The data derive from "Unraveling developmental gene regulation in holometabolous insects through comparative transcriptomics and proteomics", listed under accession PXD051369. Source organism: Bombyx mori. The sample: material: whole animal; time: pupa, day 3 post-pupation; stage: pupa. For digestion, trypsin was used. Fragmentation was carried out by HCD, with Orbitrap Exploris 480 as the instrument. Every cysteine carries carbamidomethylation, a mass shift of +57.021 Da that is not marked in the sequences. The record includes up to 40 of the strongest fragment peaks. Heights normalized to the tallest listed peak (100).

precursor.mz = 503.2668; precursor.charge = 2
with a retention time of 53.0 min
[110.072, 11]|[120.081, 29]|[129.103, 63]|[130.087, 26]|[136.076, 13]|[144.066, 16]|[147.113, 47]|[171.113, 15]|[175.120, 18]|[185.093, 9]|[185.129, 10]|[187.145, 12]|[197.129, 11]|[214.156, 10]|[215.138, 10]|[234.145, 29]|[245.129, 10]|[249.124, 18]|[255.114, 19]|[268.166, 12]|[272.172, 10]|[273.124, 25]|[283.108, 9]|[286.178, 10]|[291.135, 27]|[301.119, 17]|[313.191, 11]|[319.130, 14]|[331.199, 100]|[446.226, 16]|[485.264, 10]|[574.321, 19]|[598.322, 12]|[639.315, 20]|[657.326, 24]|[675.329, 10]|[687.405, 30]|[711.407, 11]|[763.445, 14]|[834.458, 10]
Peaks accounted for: [(331.199, "y_3"), (129.103, "y_1-H2O"), (147.113, "y_1"), (687.405, "y_6"), (234.145, "y_2"), (120.081, "Imm-F"), (291.135, "a_2"), (130.087, "y_1-NH3"), (657.326, "b_5-H2O"), (574.321, "y_5"), (301.119, "b_2-H2O"), (446.226, "y_4"), (144.066, "a_1"), (319.130, "b_2"), (313.191, "y_3-H2O"), (185.093, "int. PS")]
Top hit: (ac)-EFIKDPSK
Posterior probability: 85%
Runners-up: none of these, 15%
PTMs: acetylation on the N-terminus | Chemical formula: C46H72N10O15 | Calculated mass: 1004.5179 Da | Error: +1.2 ppm | Explained intensity: 61% | Bond coverage: 6 of 7 | Observed mass: 1004.519 Da | Order not fixed by the main ion series: E1-F2